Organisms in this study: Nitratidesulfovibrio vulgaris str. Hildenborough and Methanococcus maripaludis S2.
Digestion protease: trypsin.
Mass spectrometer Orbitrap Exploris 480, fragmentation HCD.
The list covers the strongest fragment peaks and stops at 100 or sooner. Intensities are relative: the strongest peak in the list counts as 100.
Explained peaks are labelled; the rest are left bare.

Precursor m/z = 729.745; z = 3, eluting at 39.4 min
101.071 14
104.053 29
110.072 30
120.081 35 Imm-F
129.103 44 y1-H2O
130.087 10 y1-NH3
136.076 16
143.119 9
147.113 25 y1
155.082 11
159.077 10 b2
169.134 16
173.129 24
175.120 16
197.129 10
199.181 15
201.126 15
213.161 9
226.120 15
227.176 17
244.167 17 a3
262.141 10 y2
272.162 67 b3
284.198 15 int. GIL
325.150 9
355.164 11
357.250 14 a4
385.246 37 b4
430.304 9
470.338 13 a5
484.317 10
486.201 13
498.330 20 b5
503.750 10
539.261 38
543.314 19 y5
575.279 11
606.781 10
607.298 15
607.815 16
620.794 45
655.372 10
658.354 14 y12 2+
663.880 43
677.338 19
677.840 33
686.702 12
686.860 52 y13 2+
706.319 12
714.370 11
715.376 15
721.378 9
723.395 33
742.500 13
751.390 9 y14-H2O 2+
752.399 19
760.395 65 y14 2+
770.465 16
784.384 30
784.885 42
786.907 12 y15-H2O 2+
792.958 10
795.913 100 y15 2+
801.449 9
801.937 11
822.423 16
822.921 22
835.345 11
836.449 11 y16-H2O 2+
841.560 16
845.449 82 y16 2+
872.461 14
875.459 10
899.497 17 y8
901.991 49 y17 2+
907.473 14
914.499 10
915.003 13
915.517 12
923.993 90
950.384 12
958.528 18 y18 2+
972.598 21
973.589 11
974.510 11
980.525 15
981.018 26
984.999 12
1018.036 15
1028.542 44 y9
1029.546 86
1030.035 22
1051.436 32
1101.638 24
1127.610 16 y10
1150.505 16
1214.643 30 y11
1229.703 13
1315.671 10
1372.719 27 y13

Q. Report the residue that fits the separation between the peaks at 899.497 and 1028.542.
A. Gap: 129.045 | Match: glutamate (E) | Residue mass: 129.043

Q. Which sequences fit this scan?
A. TGILLVAFGTSVEEARPALDK (confidence 99%)
Probably co-isolated: MPQEMVQALGLIK/2 at m/z 729.40, with 430.304 y4, 486.201 b4, 841.560 y8, 972.598 y9, 1101.638 y10, 1229.703 y11